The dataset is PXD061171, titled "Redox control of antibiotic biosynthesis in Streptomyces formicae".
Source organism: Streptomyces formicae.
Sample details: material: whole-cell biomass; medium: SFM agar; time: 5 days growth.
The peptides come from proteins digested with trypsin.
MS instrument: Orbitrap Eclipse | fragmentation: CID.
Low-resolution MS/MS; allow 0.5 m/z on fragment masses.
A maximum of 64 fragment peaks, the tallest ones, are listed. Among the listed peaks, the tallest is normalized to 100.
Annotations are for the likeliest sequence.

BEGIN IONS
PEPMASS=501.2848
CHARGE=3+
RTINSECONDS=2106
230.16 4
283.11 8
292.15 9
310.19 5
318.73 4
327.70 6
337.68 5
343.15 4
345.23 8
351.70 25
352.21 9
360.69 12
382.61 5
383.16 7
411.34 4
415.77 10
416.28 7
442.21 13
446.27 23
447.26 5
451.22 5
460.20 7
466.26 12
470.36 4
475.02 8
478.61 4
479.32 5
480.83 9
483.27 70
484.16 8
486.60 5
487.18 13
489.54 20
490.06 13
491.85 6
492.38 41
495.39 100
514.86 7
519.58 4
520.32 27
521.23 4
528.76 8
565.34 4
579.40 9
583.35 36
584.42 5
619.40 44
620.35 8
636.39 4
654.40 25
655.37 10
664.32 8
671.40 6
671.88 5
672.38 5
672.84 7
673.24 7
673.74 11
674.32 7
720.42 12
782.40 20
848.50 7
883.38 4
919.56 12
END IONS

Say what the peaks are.
345.23 (y3), 446.27 (y4), 583.35 (y5), 292.15 (y5++), 654.40 (y6), 327.70 (y6++), 782.40 (y7), 442.21 (y8++), 491.85 (y9++), 520.32 (b2), 619.40 (b3), 720.42 (b4), 848.50 (b5), 919.56 (b6), 528.76 (b7++), 579.40 (b8++), 565.34 (y5-H2O), 636.39 (y6-H2O), 415.77 (b5-H2O++), 495.39 (precursor-H2O+++), 447.26 (y4 isotope), 521.23 (b2 isotope), 584.42 (y5 isotope), 620.35 (b3 isotope), 655.37 (y6 isotope)

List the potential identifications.
(tmtpro)-TNVTQAHTVAR (firm, 99%)

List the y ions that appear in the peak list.
y3, y4, y5, y6, y7, y8 and y9.

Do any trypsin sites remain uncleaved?
No, none.

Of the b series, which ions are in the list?
b2, b3, b4, b5, b6, b7 and b8.